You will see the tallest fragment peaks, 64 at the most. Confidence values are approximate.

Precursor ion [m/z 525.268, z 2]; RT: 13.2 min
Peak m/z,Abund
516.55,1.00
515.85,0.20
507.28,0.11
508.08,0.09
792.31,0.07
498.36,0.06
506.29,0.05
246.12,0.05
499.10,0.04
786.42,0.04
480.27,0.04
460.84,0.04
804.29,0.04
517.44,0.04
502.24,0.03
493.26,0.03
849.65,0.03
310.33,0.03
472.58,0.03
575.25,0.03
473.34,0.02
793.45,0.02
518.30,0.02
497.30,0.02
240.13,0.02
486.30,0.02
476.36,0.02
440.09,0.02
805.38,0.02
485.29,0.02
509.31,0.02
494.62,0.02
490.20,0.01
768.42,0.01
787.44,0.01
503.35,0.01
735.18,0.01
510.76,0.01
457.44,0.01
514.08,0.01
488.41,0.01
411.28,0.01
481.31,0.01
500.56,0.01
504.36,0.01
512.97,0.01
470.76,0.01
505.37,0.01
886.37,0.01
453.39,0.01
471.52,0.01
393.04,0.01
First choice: EKGC(+57.02)VTEVK - 0.99
Molecular formula: C43H76N12O16S; Calculated monoisotopic mass: 1048.5223 Da; Share of listed intensity explained: 52%; Bond coverage: 4 of 8; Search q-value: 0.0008; Organism: Mus musculus
Ions assigned: 246.12 y2 +VK, 575.25 y5 +VTE, 792.31 y7 +GC(+57.02), 460.84 y8^2 +K, 804.29 b7, 786.42 b7-H2O, 516.55 parent-H2O^2, 787.44 b7-H2O isotope, 793.45 y7 isotope, 805.38 b7 isotope

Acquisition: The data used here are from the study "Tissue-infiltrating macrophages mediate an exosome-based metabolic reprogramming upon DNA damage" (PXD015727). Sample species: Mus musculus. Experimental condition: run type: fraction series; material: bone marrow-derived macrophage conditioned medium; medium: serum-free medium; time: 24 hours culture; extract: SDS-PAGE gel slices, in-gel trypsin digest. Digest: trypsin. Mass spectrometer: LTQ Orbitrap. Expect fragment mass errors of up to 0.5 m/z.